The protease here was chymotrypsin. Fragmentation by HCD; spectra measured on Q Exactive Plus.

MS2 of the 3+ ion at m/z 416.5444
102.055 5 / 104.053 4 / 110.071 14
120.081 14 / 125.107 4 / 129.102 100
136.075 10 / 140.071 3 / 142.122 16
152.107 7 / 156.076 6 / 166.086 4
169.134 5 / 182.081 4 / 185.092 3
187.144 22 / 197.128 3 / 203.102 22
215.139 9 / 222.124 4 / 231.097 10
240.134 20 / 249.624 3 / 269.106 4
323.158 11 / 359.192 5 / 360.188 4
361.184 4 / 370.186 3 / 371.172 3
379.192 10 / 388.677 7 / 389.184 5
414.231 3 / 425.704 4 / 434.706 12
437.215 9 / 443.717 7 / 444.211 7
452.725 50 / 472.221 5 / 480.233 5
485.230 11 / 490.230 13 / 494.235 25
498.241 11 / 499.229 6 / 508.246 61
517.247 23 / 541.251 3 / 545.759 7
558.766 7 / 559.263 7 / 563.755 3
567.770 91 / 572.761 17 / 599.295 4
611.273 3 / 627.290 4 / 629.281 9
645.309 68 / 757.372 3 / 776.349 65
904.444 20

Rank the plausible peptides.
LTEKMHARDF
Confidence: confident

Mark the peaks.
imm. E at 102.055 | imm. M at 104.053 | imm. H at 110.071 | imm. F at 120.081 | y1 at 166.086 | a2 at 187.144 | b2-18 at 197.128 | int TE-28 at 203.102 | b2 at 215.139 | int TE at 231.097 | int MH at 269.106 | y5^2 at 323.158 | int TEK at 359.192 | int EKM-18 at 371.172 | y6^2 at 388.677 | int EKM at 389.184 | y3 at 437.215 | y7-18^2 at 443.717 | y7-17^2 at 444.211 | y7^2 at 452.725 | int HARD at 480.233 | int TEKM at 490.230 | y4 at 508.246 | y8^2 at 517.247 | y9-18^2 at 558.766 | y9-17^2 at 559.263 | y9^2 at 567.770 | y5 at 645.309 | y6 at 776.349 | y7 at 904.444

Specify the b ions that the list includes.
b2.

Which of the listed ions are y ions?
y1, y3, y4, y5, y6, y7, y8 and y9.

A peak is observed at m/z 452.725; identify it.
The peak at m/z 452.725 belongs to y7^2, i.e. the last 7 residues (KMHARDF), charge 2+.